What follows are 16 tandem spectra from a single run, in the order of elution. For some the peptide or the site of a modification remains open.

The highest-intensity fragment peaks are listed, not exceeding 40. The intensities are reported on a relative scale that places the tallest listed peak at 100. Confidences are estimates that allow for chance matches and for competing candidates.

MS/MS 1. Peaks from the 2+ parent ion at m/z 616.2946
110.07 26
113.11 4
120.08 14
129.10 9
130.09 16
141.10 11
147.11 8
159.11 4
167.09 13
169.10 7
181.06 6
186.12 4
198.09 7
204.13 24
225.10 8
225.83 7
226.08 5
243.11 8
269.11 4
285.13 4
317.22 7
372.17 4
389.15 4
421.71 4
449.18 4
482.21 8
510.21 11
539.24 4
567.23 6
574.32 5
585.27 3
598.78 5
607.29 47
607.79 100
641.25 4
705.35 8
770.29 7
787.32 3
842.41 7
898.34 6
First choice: none found

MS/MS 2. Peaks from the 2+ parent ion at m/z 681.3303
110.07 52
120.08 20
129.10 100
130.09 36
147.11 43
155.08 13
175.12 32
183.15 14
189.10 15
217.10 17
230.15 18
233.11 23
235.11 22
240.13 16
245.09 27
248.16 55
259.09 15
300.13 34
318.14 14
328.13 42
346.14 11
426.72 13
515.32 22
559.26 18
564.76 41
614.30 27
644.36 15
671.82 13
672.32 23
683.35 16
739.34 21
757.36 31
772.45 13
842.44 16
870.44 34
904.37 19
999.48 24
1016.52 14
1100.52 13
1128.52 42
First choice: D[Dehydrated]FTDEKEGPITK [85%]
Calculated monoisotopic mass: 1360.6511 Da | Protein match: AT-rich interactive domain-containing protein 2 (ARID2, Q68CP9)
Identified fragments: 147.11: y1, 248.16: y2, 515.32: y5, 644.36: y6, 772.45: y7, 1016.52: y9, 245.09: b2, 346.14: b3, 904.37: b8, 129.10: y1-H2O, 130.09: y1-NH3, 230.15: y2-H2O, 328.13: b3-H2O, 217.10: a2, 318.14: a3, 672.32: precursor-H2O²⁺, 120.08: imm(F)

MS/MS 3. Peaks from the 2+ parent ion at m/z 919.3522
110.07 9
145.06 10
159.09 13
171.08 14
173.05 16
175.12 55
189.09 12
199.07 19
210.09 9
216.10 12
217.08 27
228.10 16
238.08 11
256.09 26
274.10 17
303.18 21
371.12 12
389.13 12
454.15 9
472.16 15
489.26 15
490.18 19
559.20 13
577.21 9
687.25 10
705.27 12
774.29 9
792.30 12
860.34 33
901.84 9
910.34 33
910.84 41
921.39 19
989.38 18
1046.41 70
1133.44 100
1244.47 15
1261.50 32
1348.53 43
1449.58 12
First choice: DGTDTSQSGED[Dehydrated]GGC[Carbamidomethyl]WQR [85%]
Calculated monoisotopic mass: 1836.6969 Da | Protein match: Bromodomain-containing protein 7 (BRD7, Q9NPI1)
Identified fragments: 175.12: y1, 303.18: y2, 489.26: y3, 860.34: y7, 989.38: y8, 1046.41: y9, 1133.44: y10, 1261.50: y11, 1348.53: y12, 1449.58: y13, 173.05: b2, 274.10: b3, 389.13: b4, 490.18: b5, 577.21: b6, 705.27: b7, 792.30: b8, 1244.47: y11-NH3, 256.09: b3-H2O, 371.12: b4-H2O, 472.16: b5-H2O, 559.20: b6-H2O, 687.25: b7-H2O, 774.29: b8-H2O, 145.06: a2, 910.34: precursor-H2O²⁺, 910.84: precursor-NH3²⁺, 171.08: internal-TS-H2O, 189.09: internal-TS, 199.07: internal-TD-H2O, 216.10: internal-SQ, 217.08: internal-TD, 159.09: imm(W)

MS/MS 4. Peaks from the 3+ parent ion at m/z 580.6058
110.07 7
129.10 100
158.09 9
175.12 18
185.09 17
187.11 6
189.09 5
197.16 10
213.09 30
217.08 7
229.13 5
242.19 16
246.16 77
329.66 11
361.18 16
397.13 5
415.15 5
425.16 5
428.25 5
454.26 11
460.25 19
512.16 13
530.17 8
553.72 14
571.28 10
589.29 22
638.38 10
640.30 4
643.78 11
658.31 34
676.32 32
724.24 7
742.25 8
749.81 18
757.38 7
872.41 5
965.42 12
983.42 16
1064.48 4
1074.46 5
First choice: KIPDPDSDDVS[Dehydrated]EVDAR [75%] / KIPDPDSDDVSE[Dehydrated]VDAR [10%]
The fragments leave the site open.
Protein match: SWI/SNF-related matrix-associated actin-dependent regulator of chromatin subfamily A member 4 (SMARCA4, P51532)
Identified fragments under the best match: 175.12: y1, 246.16: y2, 361.18: y3, 460.25: y4, 589.29: y5, 658.31: y6, 329.66: y6²⁺, 757.38: y7, 872.41: y8, 1074.46: y10, 643.78: y12²⁺, 749.81: y14²⁺, 242.19: b2, 454.26: b4, 983.42: b9, 158.09: y1-NH3, 229.13: y2-NH3, 571.28: y5-H2O, 965.42: b9-H2O, 1064.48: b10-H2O, 185.09: internal-PD-CO, 213.09: internal-PD, 425.16: internal-PDPD, 530.17: internal-PDSDD

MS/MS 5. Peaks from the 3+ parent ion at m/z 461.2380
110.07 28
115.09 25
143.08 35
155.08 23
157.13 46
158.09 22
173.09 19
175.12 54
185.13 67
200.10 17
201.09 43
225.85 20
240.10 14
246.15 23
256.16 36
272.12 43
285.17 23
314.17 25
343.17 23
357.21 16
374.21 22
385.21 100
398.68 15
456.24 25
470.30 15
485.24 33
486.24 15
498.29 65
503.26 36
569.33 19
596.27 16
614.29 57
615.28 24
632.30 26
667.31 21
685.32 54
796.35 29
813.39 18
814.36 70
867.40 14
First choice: IAAEIAQAE[Dehydrated]EQAR [85%] / IAAEIAQAEE[Dehydrated]QAR [5%]
The fragments leave the site open.
Calculated monoisotopic mass: 1380.6997 Da | Protein match: SWI/SNF-related matrix-associated actin-dependent regulator of chromatin subfamily E member 1 (SMARCE1, Q969G3)
Identified fragments under the best match: 175.12: y1, 246.15: y2, 374.21: y3, 503.26: y4, 614.29: y5, 685.32: y6, 343.17: y6²⁺, 813.39: y7, 185.13: b2, 256.16: b3, 385.21: b4, 498.29: b5, 569.33: b6, 158.09: y1-NH3, 485.24: y4-H2O, 596.27: y5-H2O, 667.31: y6-H2O, 796.35: y7-NH3, 398.68: y7-NH3²⁺, 867.40: y8-NH3, 157.13: a2, 357.21: a4, 470.30: a5, 115.09: internal-AA-CO, 143.08: internal-AA, 173.09: internal-AE-CO, 200.10: internal-AQ, 201.09: internal-AE, 272.12: internal-AAE, 314.17: internal-AEI

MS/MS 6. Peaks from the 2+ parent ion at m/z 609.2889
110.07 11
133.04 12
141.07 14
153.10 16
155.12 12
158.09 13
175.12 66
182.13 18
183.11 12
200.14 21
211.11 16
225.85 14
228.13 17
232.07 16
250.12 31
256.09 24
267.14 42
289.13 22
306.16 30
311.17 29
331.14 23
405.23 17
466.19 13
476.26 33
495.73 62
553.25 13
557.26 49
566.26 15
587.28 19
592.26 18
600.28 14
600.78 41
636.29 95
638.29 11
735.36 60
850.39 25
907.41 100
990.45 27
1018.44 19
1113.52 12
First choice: NLT[Dehydrated]GDVC[Carbamidomethyl]AVMR [90%]
Calculated monoisotopic mass: 1216.5693 Da | Protein match: SWI/SNF complex subunit SMARCC1 (SMARCC1, Q92922)
Identified fragments: 175.12: y1, 306.16: y2, 405.23: y3, 476.26: y4, 636.29: y5, 735.36: y6, 850.39: y7, 907.41: y8, 990.45: y9, 495.73: y9²⁺, 228.13: b2, 311.17: b3, 158.09: y1-NH3, 289.13: y2-NH3, 211.11: b2-NH3, 466.19: b5-NH3, 200.14: a2, 600.28: precursor-H2O²⁺, 600.78: precursor-NH3²⁺, 141.07: internal-T[Dehydrated]G, 232.07: internal-C[Carbamidomethyl]A, 256.09: internal-T[Dehydrated]GD, 331.14: internal-VC[Carbamidomethyl]A, 133.04: imm(C(cam))

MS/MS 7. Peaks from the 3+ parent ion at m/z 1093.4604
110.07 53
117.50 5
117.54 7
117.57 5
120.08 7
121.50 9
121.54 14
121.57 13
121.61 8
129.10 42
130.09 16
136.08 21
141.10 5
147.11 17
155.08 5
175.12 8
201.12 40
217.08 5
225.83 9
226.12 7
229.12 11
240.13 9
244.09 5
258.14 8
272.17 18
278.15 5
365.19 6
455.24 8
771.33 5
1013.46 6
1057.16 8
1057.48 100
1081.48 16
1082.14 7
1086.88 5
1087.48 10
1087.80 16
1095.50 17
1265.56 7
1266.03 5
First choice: DLTDEEKQEYLNEYEAEKIEYNESMK plus a calcium ion in place of two protons (+37.947 Da), site not determined [40%]
Identified fragments: 147.11: y1, 278.15: y2, 365.19: y3, 771.33: y6, 1013.46: y8, 229.12: b2, 129.10: y1-H2O, 130.09: y1-NH3, 201.12: a2, 1087.80: precursor-NH3³⁺, 136.08: imm(Y)

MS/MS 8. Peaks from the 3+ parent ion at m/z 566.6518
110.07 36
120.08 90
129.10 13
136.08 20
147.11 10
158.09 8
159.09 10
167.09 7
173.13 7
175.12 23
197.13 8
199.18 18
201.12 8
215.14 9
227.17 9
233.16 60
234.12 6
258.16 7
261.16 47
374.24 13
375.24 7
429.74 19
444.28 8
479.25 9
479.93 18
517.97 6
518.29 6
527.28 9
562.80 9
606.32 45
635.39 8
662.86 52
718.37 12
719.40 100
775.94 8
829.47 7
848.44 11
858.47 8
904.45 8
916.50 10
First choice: FLLLSAHSH[Carbamidomethyl]FISLR [90%]
Calculated monoisotopic mass: 1696.9413 Da | Protein match: AT-rich interactive domain-containing protein 2 (ARID2, Q68CP9)
Identified fragments: 175.12: y1, 635.39: y5, 829.47: y6, 916.50: y7, 527.28: y8²⁺, 562.80: y9²⁺, 606.32: y10²⁺, 662.86: y11²⁺, 719.40: y12²⁺, 479.93: y12³⁺, 775.94: y13²⁺, 261.16: b2, 374.24: b3, 158.09: y1-NH3, 233.16: a2, 173.13: internal-LS-CO, 199.18: internal-LL-CO, 201.12: internal-LS, 227.17: internal-LL, 110.07: imm(H), 120.08: imm(F)

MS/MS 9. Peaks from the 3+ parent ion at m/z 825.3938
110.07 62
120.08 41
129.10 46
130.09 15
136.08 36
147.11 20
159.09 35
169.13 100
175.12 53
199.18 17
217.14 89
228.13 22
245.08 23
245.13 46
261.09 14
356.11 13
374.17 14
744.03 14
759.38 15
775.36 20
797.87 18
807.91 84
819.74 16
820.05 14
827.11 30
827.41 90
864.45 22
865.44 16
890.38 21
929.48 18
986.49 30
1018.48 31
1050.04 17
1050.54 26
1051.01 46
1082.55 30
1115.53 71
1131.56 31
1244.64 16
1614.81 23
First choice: LMEEDELPSWIIKDDAE[Carbamidomethyl]VER [25%] / LMEEDELPSWIIKDDAEVE[Carbamidomethyl]R [25%] / LMEEDELPSWIIKDD[Carbamidomethyl]AEVER [20%]
The fragments leave the site open.
Identified fragments under the best match: 175.12: y1, 775.36: y6, 890.38: y7, 1018.48: y8, 1131.56: y9, 1244.64: y10, 759.38: y12²⁺, 1614.81: y13, 807.91: y13²⁺, 864.45: y14²⁺, 986.49: y16²⁺, 1051.01: y17²⁺, 1115.53: y18²⁺, 245.13: b2, 374.17: b3, 217.14: a2, 245.08: internal-ED, 261.09: internal-ME, 159.09: imm(W)

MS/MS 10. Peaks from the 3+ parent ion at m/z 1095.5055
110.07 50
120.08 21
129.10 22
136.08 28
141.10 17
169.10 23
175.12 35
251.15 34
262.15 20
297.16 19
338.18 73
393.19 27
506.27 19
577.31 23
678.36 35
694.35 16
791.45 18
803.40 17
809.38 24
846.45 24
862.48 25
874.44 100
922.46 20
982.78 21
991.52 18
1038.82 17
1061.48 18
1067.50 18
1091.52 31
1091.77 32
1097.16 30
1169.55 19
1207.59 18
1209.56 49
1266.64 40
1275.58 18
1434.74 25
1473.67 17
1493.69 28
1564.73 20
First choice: LHSQEVDLGSAQGD[Dehydrated]GLMAGNDSEEALTALMSR [50%] / LHSQEVDLGS[Dehydrated]AQGDGLMAGNDSEEALTALMSR [35%]
The fragments leave the site open.
Identified fragments under the best match: 175.12: y1, 262.15: y2, 393.19: y3, 506.27: y4, 577.31: y5, 678.36: y6, 791.45: y7, 862.48: y8, 991.52: y9, 1207.59: y11, 1493.69: y14, 1564.73: y15, 251.15: b2, 338.18: b3, 694.35: b6, 809.38: b7, 922.46: b8, 110.07: imm(H)

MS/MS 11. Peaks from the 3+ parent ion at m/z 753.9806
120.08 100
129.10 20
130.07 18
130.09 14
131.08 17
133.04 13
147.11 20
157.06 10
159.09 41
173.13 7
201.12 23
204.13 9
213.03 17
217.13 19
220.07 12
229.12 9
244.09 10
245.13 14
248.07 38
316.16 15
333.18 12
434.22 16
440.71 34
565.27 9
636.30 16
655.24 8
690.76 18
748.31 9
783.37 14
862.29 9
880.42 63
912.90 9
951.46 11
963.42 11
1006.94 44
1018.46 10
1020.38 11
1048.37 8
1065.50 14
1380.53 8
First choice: SC[Carbamidomethyl]STFEQWFNAPFAMTGEK and a sodium ion in place of a proton (+21.982 Da), position not fixed by the fragments [90%]
Protein match: SWI/SNF-related matrix-associated actin-dependent regulator of chromatin subfamily A member 4 (SMARCA4, P51532)
Identified fragments: 147.11: y1, 333.18: y3, 434.22: y4, 565.27: y5, 636.30: y6, 783.37: y7, 880.42: y8, 440.71: y8²⁺, 951.46: y9, 1065.50: y10, 912.90: y15²⁺, 963.42: y16²⁺, 1006.94: y17²⁺, 248.07: b2, 1048.37: b8, 1380.53: b11, 129.10: y1-H2O, 130.09: y1-NH3, 220.07: a2, 1020.38: a8, 748.31: precursor-NH3³⁺, 217.13: internal-PF-CO, 245.13: internal-PF, 316.16: internal-APF, 120.08: imm(F), 133.04: imm(C(cam)), 159.09: imm(W)

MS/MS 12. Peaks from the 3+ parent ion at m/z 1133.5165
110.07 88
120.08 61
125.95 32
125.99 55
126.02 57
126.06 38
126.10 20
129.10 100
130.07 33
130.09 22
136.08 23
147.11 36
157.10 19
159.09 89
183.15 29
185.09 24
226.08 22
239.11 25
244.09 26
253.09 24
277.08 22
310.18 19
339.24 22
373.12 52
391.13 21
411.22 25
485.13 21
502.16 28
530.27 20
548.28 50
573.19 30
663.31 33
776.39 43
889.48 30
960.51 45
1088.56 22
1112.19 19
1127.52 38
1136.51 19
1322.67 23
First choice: ENM[Oxidation]EAISPLKN[Deamidated]GMVEDWDSFQAILDHTYK [90%]
Calculated monoisotopic mass: 3397.5483 Da | Protein match: Actin-like protein 6A (ACTL6A, O96019)
Identified fragments: 147.11: y1, 310.18: y2, 411.22: y3, 548.28: y4, 663.31: y5, 776.39: y6, 889.48: y7, 960.51: y8, 1322.67: y11, 244.09: b2, 391.13: b3, 129.10: y1-H2O, 130.09: y1-NH3, 530.27: y4-H2O, 226.08: b2-H2O, 373.12: b3-H2O, 502.16: b4-H2O, 573.19: b5-H2O, 1112.19: precursor-CH4SO³⁺, 1127.52: precursor-H2O³⁺, 157.10: internal-SP-CO, 185.09: internal-SP, 239.11: internal-HT, 253.09: internal-DH, 277.08: internal-M[Oxidation]E, 339.24: internal-PLK, 110.07: imm(H), 120.08: imm(F), 136.08: imm(Y), 159.09: imm(W)

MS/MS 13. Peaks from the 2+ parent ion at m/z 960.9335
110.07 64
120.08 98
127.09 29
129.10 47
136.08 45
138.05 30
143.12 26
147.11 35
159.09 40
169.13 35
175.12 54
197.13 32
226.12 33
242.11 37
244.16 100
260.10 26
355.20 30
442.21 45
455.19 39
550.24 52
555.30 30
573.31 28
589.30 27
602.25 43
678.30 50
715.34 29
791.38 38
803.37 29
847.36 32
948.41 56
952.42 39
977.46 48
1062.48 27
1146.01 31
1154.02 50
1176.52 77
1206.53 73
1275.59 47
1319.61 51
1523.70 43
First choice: [Carbamidomethyl]-DPQGFINDWLQSQC[Carbamidomethyl]R [70%]
Identified fragments: 175.12: y1, 550.24: y4, 678.30: y5, 791.38: y6, 977.46: y7, 1206.53: y9, 1319.61: y10, 1523.70: y12, 455.19: b4, 602.25: b5, 715.34: b6, 242.11: a2, 952.42: precursor-NH3²⁺, 226.12: internal-PQ, 120.08: imm(F), 159.09: imm(W)

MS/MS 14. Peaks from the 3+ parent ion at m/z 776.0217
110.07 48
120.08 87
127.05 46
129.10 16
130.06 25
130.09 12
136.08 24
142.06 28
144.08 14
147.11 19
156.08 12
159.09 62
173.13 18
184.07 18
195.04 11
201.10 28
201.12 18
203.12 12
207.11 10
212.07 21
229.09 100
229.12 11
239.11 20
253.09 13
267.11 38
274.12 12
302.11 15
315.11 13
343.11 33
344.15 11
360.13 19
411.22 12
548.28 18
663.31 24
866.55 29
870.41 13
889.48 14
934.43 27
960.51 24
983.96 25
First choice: [Carbamidomethyl]-NGMVEDWDSFQAILDHTYK [35%]
Identified fragments: 147.11: y1, 411.22: y3, 548.28: y4, 663.31: y5, 889.48: y7, 960.51: y8, 934.43: y15²⁺, 983.96: y16²⁺, 229.09: b2, 360.13: b3, 129.10: y1-H2O, 130.09: y1-NH3, 212.07: b2-NH3, 343.11: b3-NH3, 144.08: a1, 201.10: a2, 201.12: internal-VE-CO, 229.12: internal-VE, 239.11: internal-HT, 253.09: internal-DH, 274.12: internal-DW-CO, 302.11: internal-DW, 110.07: imm(H), 120.08: imm(F), 136.08: imm(Y), 159.09: imm(W)

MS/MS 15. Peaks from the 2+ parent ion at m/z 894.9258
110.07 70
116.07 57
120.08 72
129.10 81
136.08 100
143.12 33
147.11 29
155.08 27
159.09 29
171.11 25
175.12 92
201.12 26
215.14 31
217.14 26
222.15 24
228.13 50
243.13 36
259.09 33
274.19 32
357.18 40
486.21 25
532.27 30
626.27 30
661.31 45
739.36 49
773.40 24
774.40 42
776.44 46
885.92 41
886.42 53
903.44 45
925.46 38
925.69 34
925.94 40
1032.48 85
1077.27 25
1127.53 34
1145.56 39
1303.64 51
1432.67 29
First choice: [Carbamyl]-AIEEGTLEEIEEEVR [80%]
Identified fragments: 175.12: y1, 274.19: y2, 532.27: y4, 661.31: y5, 774.40: y6, 903.44: y7, 1032.48: y8, 1145.56: y9, 1303.64: y11, 1432.67: y12, 228.13: b2, 357.18: b3, 486.21: b4, 626.27: b6-H2O, 739.36: b7-H2O, 885.92: precursor-H2O²⁺, 215.14: internal-TL, 243.13: internal-IE, 259.09: internal-EE, 886.42: precursor-H2O²⁺ 13C

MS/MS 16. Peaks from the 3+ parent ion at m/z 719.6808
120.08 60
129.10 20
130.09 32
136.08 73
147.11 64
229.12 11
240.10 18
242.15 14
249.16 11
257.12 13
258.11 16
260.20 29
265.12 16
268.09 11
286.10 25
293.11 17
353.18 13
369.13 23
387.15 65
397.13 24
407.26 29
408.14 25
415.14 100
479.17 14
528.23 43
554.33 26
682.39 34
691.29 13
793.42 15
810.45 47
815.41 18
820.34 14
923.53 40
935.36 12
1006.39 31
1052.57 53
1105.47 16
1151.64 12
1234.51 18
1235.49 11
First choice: TD[Dehydrated]SEIYEDAVELQQFFIK [35%] / T[Dehydrated]DSEIYEDAVELQQFFIK [30%] / TDS[Dehydrated]EIYEDAVELQQFFIK [25%]
The fragments leave the site open.
Protein match: Protein polybromo-1 (PBRM1, Q86U86)
Identified fragments under the best match: 147.11: y1, 260.20: y2, 407.26: y3, 554.33: y4, 682.39: y5, 810.45: y6, 923.53: y7, 1052.57: y8, 1151.64: y9, 815.41: y13²⁺, 286.10: b3, 415.14: b4, 528.23: b5, 691.29: b6, 935.36: b8, 1006.39: b9, 1105.47: b10, 1234.51: b11, 129.10: y1-H2O, 130.09: y1-NH3, 793.42: y6-NH3, 268.09: b3-H2O, 397.13: b4-H2O, 258.11: a3, 387.15: a4, 229.12: internal-VE, 242.15: internal-LQ, 257.12: internal-QQ, 265.12: internal-YE-CO, 293.11: internal-YE, 408.14: internal-YED, 479.17: internal-YEDA, 120.08: imm(F), 136.08: imm(Y)

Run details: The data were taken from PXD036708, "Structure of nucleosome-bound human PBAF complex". This one is from Homo sapiens. Sample conditions: strain: Expi293F; material: purified recombinant PBAF complex bound to acetylated nucleosome; treatment: DSS cross-linking with ADP-BeF3. Digest: trypsin. The peptide ions were fragmented by HCD; the mass spectrometer was Q Exactive.